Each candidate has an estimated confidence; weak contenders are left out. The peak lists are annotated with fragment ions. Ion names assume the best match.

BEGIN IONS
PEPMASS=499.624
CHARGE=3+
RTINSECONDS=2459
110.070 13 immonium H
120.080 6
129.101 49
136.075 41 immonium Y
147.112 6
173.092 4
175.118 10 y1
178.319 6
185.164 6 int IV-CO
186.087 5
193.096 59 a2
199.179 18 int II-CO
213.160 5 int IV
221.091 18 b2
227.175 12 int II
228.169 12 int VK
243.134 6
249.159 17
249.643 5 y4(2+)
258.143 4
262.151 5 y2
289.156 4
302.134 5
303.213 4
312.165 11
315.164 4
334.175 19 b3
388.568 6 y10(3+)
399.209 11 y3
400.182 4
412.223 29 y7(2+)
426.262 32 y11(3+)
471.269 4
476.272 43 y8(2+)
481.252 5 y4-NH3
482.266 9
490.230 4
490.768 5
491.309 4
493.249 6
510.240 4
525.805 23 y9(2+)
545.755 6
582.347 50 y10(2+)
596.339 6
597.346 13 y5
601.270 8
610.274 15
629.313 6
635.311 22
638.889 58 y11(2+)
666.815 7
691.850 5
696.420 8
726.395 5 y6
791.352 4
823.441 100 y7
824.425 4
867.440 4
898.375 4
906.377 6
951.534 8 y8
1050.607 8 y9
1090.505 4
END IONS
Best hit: GYIIVKPEVVHSR - 99%
Theoretical neutral mass: 1495.8511 Da | Intensity explained: 69% | Bonds covered: 11 of 12 | Measured neutral mass: 1495.850 Da | Termini: one end was not made by the enzyme | Order not shown by the fragments: G1-Y2

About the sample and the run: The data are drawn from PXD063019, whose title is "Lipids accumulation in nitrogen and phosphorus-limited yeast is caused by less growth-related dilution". The study's record names Yarrowia lipolytica and Rhodotorula toruloides. The protease here was trypsin. Fragmentation type: HCD.